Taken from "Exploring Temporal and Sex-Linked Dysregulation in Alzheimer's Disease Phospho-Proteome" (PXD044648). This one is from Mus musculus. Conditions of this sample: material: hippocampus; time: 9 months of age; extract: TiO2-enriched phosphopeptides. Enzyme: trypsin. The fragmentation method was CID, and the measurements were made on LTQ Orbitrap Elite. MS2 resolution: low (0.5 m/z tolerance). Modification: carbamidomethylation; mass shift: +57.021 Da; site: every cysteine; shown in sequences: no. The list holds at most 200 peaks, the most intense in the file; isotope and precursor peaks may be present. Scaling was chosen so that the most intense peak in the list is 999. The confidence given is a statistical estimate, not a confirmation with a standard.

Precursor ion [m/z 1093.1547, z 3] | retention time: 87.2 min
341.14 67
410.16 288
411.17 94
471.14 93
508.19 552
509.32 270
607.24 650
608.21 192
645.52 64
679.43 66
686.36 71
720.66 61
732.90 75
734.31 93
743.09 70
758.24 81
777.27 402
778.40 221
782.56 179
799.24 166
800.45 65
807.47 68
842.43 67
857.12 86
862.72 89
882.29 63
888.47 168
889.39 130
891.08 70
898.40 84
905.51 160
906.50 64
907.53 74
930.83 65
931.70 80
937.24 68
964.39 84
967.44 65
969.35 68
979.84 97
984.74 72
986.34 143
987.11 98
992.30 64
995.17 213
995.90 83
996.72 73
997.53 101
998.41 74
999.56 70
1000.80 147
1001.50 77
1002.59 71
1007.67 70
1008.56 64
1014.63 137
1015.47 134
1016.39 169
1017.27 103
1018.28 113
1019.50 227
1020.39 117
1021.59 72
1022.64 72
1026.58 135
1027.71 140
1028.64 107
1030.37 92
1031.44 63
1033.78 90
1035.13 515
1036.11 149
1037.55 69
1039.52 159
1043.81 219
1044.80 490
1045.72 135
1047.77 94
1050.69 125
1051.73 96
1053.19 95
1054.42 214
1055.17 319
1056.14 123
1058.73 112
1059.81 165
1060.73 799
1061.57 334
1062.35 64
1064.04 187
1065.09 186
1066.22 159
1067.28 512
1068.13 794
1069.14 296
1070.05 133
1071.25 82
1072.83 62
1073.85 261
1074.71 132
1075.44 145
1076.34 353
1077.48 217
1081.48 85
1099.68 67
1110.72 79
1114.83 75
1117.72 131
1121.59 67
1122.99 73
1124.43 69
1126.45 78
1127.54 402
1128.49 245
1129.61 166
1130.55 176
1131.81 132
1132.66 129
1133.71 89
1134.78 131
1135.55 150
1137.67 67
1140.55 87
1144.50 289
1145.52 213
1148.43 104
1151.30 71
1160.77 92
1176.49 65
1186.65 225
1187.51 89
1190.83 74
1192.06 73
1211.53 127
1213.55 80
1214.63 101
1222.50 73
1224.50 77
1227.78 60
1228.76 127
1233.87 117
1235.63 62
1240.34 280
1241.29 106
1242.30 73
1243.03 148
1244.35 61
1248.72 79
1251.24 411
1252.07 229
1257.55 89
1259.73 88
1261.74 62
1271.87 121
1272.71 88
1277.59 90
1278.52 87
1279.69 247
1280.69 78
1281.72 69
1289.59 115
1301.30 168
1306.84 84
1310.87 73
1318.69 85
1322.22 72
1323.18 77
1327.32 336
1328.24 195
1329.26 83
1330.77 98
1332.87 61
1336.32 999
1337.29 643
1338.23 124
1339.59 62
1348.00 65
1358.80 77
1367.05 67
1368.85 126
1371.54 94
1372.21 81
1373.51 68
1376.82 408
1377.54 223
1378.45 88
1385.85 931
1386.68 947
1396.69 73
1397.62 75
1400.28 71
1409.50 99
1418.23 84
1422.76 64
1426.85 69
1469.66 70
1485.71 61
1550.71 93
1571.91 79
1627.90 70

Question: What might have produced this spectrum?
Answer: QRADQSISEEPGWEEEEEELEGIVPS(+79.97)PK (0.99)

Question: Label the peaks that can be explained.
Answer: y4-H3PO4 = 410.16, b4 = 471.14, y4 = 508.19, y5 = 607.24, y5+i = 608.21, y7-H3PO4 = 679.43, b6 = 686.36, y7 = 777.27, y7+i = 778.40, b7 = 799.24, b14²⁺ = 807.47, b17²⁺ = 1000.80, y9 = 1019.50, y9+i = 1020.39, y10-H3PO4 or y27³⁺ = 1050.69, prec-H3PO4³⁺ = 1060.73, y18²⁺ = 1067.28, b10-H2O = 1126.45, b10-NH3 = 1127.54, b10-NH3+i = 1128.49, b10 = 1144.50, b10+i = 1145.52, y10 = 1148.43, b20²⁺ = 1186.65, b11-NH3 = 1224.50, y21²⁺ = 1240.34, b21²⁺ = 1251.24, y11 = 1277.59, y11+i = 1278.52, b22²⁺ = 1279.69, b23-H2O²⁺ = 1327.32, b23²⁺ = 1336.32, b24-H2O²⁺ = 1376.82, b24²⁺ = 1385.85

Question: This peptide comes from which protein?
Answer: BSD domain-containing protein 1 (Bsdc1, Q80Y55), residues 209 to 236.

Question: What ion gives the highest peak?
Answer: It is b23²⁺ at m/z 1336.32: the first 23 residues (QRADQSISEEPGWEEEEEELEGI), charge 2+.

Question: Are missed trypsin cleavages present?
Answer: The sequence shows 1: after R2.